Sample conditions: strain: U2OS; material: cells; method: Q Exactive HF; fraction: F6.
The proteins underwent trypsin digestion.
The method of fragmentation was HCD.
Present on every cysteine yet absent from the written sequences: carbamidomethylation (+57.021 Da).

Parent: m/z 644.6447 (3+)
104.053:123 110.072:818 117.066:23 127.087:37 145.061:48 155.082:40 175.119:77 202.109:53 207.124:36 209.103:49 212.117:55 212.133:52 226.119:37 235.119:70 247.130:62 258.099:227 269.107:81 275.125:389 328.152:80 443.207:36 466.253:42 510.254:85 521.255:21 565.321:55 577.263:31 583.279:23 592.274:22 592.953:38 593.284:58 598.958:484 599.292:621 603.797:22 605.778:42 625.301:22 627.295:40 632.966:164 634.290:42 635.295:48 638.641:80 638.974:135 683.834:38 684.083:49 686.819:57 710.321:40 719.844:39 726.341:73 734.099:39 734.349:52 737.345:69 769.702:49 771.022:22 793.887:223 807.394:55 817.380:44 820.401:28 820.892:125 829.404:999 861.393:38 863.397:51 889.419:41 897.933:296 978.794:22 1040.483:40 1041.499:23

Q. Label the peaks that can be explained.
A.
* 175.119 = y1+ +R
* 726.341 = y5+
* 863.397 = y6+ +H
* 510.254 = y7++ +R
* 686.819 = y10++ +HTD
* 737.345 = y11++ +T
* 793.887 = y12++ +L
* 829.404 = y13++ +A
* 897.933 = y14++ +H
* 598.958 = y14+++
* 275.125 = b2+ +HH
* 603.797 = b10++
* 820.401 = y13-H2O++
* 820.892 = y13-NH3++
* 889.419 = y14-NH3++
* 328.152 = b3-H2O+
* 247.130 = a2+
* 638.641 = parent-H2O+++
* 638.974 = parent-NH3+++
* 207.124 = int HP-CO
* 209.103 = int HA
* 235.119 = int HP
* 110.072 = immonium H
* 599.292 = y14+++ 13C

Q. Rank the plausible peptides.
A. HHALTHTDRHPFFCR (almost certain, 99%)